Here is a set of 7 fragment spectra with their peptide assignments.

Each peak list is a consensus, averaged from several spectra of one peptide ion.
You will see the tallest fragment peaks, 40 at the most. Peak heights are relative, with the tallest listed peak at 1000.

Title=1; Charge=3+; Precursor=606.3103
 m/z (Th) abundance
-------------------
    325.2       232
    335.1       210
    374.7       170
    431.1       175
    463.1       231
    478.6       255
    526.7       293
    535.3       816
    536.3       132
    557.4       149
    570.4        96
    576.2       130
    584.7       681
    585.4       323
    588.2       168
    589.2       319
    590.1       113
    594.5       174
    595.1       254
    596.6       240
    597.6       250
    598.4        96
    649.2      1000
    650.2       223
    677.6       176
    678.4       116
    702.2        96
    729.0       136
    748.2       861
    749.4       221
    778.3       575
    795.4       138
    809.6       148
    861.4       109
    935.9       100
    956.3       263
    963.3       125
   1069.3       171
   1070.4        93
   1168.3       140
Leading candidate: E(-18.01)TGKPIYNAIVWQC(+57.02)R - 90%
Calculated monoisotopic mass: 1815.9090 Da
Bond coverage: 5 of 14
Protein's organism: Escherichia coli
Fragment assignments:
y2 +C(+57.02)R: 335.1
y3 +Q: 463.1
y4 +W: 649.2
y4 2+: 325.2
y5 +V: 748.2
y5 2+: 374.7
y6 +I: 861.4
y6 2+: 431.1
b9: 956.3
b9 2+: 478.6
b10 +I: 1069.3
b10 2+: 535.3
b11 2+ +V: 584.7
b12 2+ +W: 677.6
y4 M+1: 650.2
b10 M+1: 1070.4

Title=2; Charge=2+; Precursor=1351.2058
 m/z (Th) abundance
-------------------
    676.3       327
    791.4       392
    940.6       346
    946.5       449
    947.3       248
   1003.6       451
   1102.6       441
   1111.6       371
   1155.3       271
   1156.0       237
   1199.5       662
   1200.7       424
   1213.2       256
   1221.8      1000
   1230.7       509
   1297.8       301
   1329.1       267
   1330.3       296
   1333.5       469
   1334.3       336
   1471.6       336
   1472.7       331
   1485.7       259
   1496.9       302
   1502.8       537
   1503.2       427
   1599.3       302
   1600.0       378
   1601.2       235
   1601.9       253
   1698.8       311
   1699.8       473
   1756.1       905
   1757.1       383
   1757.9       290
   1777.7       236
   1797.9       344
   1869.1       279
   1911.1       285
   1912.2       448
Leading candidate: AAYSSGKPAIGVGAGNTPVVIDETADIK - 99%
Calculated monoisotopic mass: 2700.3970 Da
Bond coverage: 11 of 27
Protein's organism: Escherichia coli
Fragment assignments:
y6: 676.3
y7 +D: 791.4
y11: 1199.5
y14 +GNT: 1471.6
y16 +GA: 1600.0
y18 +GV: 1756.1
y19 +I: 1869.1
y23 2+: 1111.6
y24 2+ +S: 1155.3
b10: 946.5
b14: 1230.7
b17 +GNT: 1502.8
b20 +PVV: 1797.9
b21 +I: 1911.1
b26 2+: 1221.8
b17-NH3: 1485.7
y9 or b11: 1003.6
y10 or b12: 1102.6
y17 or b19: 1698.8
y11 M+1: 1200.7
y14 M+1: 1472.7
y16 M+1: 1601.2
y18 M+1: 1757.1

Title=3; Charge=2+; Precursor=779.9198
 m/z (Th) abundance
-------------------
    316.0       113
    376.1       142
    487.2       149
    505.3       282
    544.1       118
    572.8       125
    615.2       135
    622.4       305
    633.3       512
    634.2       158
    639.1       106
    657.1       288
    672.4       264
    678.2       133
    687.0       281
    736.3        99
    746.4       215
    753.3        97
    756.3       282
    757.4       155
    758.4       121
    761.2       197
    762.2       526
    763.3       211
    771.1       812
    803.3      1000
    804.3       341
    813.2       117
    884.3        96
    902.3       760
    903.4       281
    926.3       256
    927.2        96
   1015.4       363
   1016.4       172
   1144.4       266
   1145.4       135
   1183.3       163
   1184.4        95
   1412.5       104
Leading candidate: GEEVEIVGIKETQK - 99%
Calculated monoisotopic mass: 1557.8250 Da
Bond coverage: 11 of 13
Fragment assignments:
y3 +TQK: 376.1
y4 +E: 505.3
y5 +K: 633.3
y6 +I: 746.4
y7 +G: 803.3
y8 +V: 902.3
y9 +I: 1015.4
y10 +E: 1144.4
y10 2+: 572.8
y11 2+ +V: 622.4
y12 2+ +E: 687.0
b3 +GEE: 316.0
b5 +VE: 544.1
b6 +I: 657.1
b7 +V: 756.3
b8 +G: 813.2
b9 +I: 926.3
b11 +KE: 1183.3
b13 +TQ: 1412.5
y4-H2O: 487.2
y5-H2O: 615.2
y8-H2O: 884.3
b6-H2O: 639.1
prec-H2O 2+: 771.1
y5 M+1: 634.2
b7 M+1: 757.4
y7 M+1: 804.3
y8 M+1: 903.4
b9 M+1: 927.2
y9 M+1: 1016.4
y10 M+1: 1145.4
b11 M+1: 1184.4

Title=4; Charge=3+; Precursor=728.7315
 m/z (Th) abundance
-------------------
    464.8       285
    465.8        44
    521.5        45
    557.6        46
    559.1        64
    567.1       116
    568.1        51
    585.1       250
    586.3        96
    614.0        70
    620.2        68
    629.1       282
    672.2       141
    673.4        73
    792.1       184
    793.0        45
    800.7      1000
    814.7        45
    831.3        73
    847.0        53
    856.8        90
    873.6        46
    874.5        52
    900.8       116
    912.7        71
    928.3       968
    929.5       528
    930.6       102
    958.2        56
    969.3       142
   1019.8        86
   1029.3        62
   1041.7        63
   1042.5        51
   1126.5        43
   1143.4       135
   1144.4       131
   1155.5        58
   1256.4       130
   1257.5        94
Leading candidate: AALESLPEFANLPVEELITK - 90%
Calculated monoisotopic mass: 2183.1726 Da
Bond coverage: 10 of 19
Protein's organism: Escherichia coli
Fragment assignments:
y7: 831.3
y8 +P: 928.3
y8 2+: 464.8
y10 +NL: 1155.5
y14 2+: 800.7
y15 2+ +L: 856.8
y16 2+ +S: 900.8
b6: 585.1
b9 +PEF: 958.2
b10 +A: 1029.3
b11 +N: 1143.4
b12 +L: 1256.4
b12 2+: 629.1
b18 2+: 969.3
b19 2+ +T: 1019.8
b6-H2O: 567.1
b6-H2O M+1: 568.1
b12 M+1: 1257.5

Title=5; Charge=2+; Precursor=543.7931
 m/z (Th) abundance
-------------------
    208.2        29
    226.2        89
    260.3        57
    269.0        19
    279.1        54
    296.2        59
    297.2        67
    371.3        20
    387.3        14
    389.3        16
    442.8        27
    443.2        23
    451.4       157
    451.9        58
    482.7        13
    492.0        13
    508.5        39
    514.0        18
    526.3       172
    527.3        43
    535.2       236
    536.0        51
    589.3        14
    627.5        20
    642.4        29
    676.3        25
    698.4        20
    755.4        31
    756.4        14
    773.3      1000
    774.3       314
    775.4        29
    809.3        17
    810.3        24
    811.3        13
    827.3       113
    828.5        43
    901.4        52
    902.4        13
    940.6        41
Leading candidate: ANKPSAEELK - 99%
Calculated monoisotopic mass: 1085.5717 Da
Bond coverage: 5 of 9
Protein's organism: Escherichia coli
Fragment assignments:
y2 +LK: 260.3
y6: 676.3
y7 +P: 773.3
y8 +K: 901.4
y8 2+: 451.4
b7: 698.4
b8 +E: 827.3
y7-H2O: 755.4
b3-H2O: 296.2
b3-NH3: 297.2
b8-H2O: 809.3
b8-NH3: 810.3
y7 M+1: 774.3
b8-NH3 M+1: 811.3
y8 M+1: 902.4

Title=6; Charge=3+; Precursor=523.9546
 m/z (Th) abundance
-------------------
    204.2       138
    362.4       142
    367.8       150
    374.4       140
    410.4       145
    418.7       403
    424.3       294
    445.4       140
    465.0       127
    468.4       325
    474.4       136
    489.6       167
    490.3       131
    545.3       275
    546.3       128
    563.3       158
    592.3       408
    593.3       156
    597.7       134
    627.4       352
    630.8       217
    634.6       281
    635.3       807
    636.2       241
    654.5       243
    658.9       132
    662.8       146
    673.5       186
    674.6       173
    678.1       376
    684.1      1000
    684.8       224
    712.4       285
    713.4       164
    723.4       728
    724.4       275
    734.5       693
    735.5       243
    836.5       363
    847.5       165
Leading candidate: GHLDLVVLMM(+15.99)QLGK - 98%
Calculated monoisotopic mass: 1568.8419 Da
Bond coverage: 8 of 13
Protein's organism: Escherichia coli
Fragment assignments:
y2 +GK: 204.2
y4 +QL: 445.4
y5 +M(+15.99): 592.3
y6 +M: 723.4
y6 2+: 362.4
y7 +L: 836.5
y7 2+: 418.7
y8 2+ +V: 468.4
b6: 635.3
b7 +V: 734.5
b7 2+: 367.8
b8 +L: 847.5
b8 2+: 424.3
b10 2+ +MM(+15.99): 563.3
b11 2+ +Q: 627.4
b12 2+ +L: 684.1
b13 2+ +G: 712.4
y5 M+1: 593.3
b6 M+1: 636.2
y6 M+1: 724.4
b7 M+1: 735.5

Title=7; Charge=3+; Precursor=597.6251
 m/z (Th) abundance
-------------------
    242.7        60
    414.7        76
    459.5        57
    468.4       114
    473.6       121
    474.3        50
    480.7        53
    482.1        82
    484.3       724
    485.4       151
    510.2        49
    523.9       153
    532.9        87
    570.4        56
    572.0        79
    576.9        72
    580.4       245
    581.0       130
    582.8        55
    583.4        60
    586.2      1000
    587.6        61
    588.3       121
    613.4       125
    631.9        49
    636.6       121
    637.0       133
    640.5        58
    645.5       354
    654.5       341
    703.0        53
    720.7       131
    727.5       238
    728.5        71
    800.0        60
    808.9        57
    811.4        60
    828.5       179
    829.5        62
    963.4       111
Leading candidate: FWHTGNGYTNEPVLR - 99%
Calculated monoisotopic mass: 1789.8536 Da
Bond coverage: 6 of 14
Protein's organism: Escherichia coli
Fragment assignments:
y4: 484.3
y4 2+: 242.7
y5 +E: 613.4
y6 +N: 727.5
y7 +T: 828.5
y7 2+: 414.7
b8: 963.4
b8 2+: 482.1
b9 2+ +T: 532.9
b11 2+ +NE: 654.5
b12 2+ +P: 703.0
b14 2+ +VL: 808.9
y7-NH3: 811.4
b9-H2O 2+: 523.9
b10-H2O 2+: 581.0
b11-H2O 2+: 645.5
b14-H2O 2+: 800.0
y4 M+1: 485.4
y6 M+1: 728.5
y7 M+1: 829.5

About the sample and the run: The sample was obtained from Escherichia coli. The experiment used CID for fragmentation. Low-resolution MS/MS; allow 0.5 m/z on fragment masses.